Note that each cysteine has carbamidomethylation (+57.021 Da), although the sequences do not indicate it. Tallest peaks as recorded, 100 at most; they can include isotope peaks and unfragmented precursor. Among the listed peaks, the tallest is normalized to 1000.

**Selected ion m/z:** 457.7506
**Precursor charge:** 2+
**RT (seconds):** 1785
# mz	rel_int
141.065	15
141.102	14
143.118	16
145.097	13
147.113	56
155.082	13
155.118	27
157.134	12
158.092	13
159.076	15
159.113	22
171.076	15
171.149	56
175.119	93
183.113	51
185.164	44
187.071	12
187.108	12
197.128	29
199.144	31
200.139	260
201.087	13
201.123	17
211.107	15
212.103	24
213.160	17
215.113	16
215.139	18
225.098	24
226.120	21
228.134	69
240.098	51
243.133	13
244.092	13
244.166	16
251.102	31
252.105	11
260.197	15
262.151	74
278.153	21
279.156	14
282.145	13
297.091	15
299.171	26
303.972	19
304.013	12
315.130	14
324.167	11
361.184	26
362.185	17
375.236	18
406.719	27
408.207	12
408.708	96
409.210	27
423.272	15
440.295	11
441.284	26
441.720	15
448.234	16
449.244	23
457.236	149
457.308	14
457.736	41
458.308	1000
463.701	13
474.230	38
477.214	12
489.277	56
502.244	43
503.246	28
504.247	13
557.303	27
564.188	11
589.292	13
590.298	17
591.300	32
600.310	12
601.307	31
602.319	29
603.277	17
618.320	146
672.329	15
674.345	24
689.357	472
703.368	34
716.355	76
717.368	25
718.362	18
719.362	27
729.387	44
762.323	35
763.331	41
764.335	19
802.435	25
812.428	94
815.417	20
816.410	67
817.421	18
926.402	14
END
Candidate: VVLEPDSR
Assignment confidence: fairly high
PTMs: none; Mass error: -0.3 ppm; Matched intensity: 9%; Cleavages seen: 5 of 7; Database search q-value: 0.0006; Organism: Bos taurus; Precursor neutral mass: 913.487 Da
Peaks accounted for: 175.12 = y1, 262.15 = y2, 474.23 = y4, 603.28 = y5, 716.36 = y6, 199.14 = b2, 158.09 = y1-NH3, 171.15 = a2
Probably mixed in: NLAENISR (2+, m/z 458.75): 228.13 = b2, 299.17 = b3, 375.24 = y3, 489.28 = y4, 618.32 = y5, 689.36 = y6

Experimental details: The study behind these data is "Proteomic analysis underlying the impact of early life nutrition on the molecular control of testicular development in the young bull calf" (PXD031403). The specimen is from Bos taurus. Conditions of this sample: material: testes parenchyma. Proteolysis: trypsin. Setup: Q Exactive, HCD.